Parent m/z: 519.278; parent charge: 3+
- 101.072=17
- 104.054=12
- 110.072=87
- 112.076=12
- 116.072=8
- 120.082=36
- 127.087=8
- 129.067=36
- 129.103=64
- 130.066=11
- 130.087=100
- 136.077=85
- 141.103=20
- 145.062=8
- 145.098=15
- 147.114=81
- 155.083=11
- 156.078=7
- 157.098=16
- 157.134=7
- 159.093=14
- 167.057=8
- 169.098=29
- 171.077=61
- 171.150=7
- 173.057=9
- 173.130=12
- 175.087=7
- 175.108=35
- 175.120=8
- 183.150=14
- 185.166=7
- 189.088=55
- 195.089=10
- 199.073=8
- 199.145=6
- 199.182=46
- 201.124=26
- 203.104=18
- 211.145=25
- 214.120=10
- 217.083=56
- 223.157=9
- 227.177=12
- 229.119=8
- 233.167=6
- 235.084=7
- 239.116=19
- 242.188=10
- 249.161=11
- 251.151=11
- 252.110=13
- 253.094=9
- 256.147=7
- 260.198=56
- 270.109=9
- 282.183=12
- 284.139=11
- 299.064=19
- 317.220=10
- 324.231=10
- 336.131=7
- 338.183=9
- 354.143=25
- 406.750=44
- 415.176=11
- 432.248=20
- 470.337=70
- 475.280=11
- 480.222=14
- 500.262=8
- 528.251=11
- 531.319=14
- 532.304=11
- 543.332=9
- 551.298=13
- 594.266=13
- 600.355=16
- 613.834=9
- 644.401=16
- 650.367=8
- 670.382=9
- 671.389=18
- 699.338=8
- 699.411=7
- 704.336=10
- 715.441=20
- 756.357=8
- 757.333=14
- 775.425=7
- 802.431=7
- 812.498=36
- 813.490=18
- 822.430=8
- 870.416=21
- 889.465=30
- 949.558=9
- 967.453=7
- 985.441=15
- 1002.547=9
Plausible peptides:
- TDLYNHLNDPLLK | 99%
Theoretical neutral mass: 1554.8042 Da
Share of listed intensity explained: 43%
Backbone bonds with an ion: 9 of 12
Protein match: Mitochondrial aspartate-glutamate transporter AGC1 (AGC1, Q5AL11)
Species: Candida albicans
Observed mass: 1554.812 Da
Stretches of unproven order: T1-D2, N8-D9, P10-L11
Fragment ions: y1-NH3 (130.087); H immonium (110.072); Y immonium (136.077); y1 (147.114); y4 (470.337); y1-H2O (129.103); y2 (260.198); b2 (217.083); a2 (189.088); y7++ (406.750); y7 (812.498); internal-HLND (480.222); y9++ (532.304); y8++ (475.280); internal-YNH (415.176); y2-H2O (242.188); internal-PLL (324.231); y11++ (670.382); y10++ (613.834); y8 (949.558); b2-H2O (199.073); y6 (699.411)

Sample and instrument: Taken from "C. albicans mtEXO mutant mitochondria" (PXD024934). This one is from Candida albicans. Digestion enzyme: trypsin. Fragmentation: HCD; instrument: LTQ Orbitrap Elite.